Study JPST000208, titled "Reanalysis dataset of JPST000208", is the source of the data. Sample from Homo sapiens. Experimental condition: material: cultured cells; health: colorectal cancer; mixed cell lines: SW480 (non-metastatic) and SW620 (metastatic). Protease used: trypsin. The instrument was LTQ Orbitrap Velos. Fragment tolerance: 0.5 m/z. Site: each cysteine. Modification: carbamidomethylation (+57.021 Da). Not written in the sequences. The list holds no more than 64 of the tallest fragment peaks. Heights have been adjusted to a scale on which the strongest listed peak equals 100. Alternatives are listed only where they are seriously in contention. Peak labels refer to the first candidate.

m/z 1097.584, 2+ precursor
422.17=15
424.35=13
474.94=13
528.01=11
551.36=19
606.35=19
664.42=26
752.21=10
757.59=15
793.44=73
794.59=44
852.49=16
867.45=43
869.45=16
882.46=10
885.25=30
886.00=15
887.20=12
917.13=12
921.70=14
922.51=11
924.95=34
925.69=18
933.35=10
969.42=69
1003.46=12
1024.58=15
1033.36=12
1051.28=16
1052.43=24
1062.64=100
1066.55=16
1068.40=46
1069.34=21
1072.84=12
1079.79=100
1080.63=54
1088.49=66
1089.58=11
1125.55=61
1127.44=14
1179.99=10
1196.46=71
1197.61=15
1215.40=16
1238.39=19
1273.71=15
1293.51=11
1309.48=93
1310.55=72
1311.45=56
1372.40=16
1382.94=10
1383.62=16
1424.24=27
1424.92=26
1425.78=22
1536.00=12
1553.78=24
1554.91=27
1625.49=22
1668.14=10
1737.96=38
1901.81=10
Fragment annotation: {"b5": 528.01, "y4": 551.36, "y5": 664.42, "b7-18": 752.21, "y6": 793.44, "y6 M+1": 794.59, "b8-18": 867.45, "y15(2+)": 869.45, "b8": 885.25, "y7": 921.70, "y17(2+)": 969.42, "y18(2+)": 1033.36, "b10-17": 1052.43, "y8": 1068.40, "y8 M+1": 1069.34, "precursor-18(2+)": 1088.49, "y9": 1125.55, "y10": 1196.46, "y10 M+1": 1197.61, "b12": 1273.71, "y11": 1309.48, "y11 M+1": 1310.55, "b13-18": 1383.62, "y12": 1424.92, "y12 M+1": 1425.78, "y13": 1553.78, "y13 M+1": 1554.91, "y15": 1737.96, "b17-17": 1901.81}
Candidate peptides: {"EKAQALEDLAGFKELFQTR": 0.99}
Modified residues: none | Chemical formula: C98H156N26O31 | Calculated mass: 2193.1430 Da | Intensity explained: 57% | Bond coverage: 14 of 18 | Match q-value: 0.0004 | Source protein: Proliferation marker protein Ki-67 (MKI67, P46013) | Residues the ladder does not order: A3-Q4, F16-R19